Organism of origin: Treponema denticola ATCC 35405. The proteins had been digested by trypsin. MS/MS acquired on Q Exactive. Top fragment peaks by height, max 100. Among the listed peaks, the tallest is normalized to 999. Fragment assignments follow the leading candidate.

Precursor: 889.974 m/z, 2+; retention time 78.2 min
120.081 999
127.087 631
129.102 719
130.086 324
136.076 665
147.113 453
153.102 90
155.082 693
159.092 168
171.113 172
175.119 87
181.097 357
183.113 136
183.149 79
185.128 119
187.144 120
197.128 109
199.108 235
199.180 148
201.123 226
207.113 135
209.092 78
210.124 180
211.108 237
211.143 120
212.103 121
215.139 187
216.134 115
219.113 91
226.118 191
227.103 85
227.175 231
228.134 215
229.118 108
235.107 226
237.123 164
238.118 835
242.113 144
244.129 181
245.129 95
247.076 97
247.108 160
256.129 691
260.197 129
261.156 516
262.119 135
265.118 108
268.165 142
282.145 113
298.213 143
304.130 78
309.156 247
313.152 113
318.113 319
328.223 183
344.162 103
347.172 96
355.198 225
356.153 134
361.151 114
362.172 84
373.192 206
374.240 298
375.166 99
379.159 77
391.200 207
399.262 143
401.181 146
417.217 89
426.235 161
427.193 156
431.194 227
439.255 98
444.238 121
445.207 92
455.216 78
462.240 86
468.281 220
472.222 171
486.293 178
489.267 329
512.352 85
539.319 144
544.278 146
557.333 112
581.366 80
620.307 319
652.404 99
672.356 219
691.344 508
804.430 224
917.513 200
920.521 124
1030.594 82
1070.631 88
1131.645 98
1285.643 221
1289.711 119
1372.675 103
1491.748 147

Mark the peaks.
147.113 is y1+; 261.156 is y2+; 374.240 is y3+; 489.267 is y4+; 620.307 is y5+; 691.344 is y6+; 804.430 is y7+; 917.513 is y8+; 1030.594 is y9+; 1131.645 is y10+; 1289.711 is y12+; 155.082 is b2+; 256.129 is b3+; 129.102 is y1-H2O+; 130.086 is y1-NH3+; 244.129 is y2-NH3+; 238.118 is b3-H2O+; 401.181 is b4-H2O+; 472.222 is b5-H2O+; 127.087 is a2+; 228.134 is a3+; 298.213 is internal-LIA; 318.113 is internal-AMD; 328.223 is internal-TIL; 344.162 is internal-PTY-H2O; 362.172 is internal-PTY; 399.262 is internal-ATIL; 431.194 is internal-IAMD; 136.076 is imm(Y)

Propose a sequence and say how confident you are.
GPTYASATILIAMDLNK
P(correct): 0.99
Could also be: none close

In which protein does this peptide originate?
Na(+)-translocating NADH-quinone reductase, C subunit (nqrC, Q73PG3), residues 92 to 108.

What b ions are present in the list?
b2 and b3.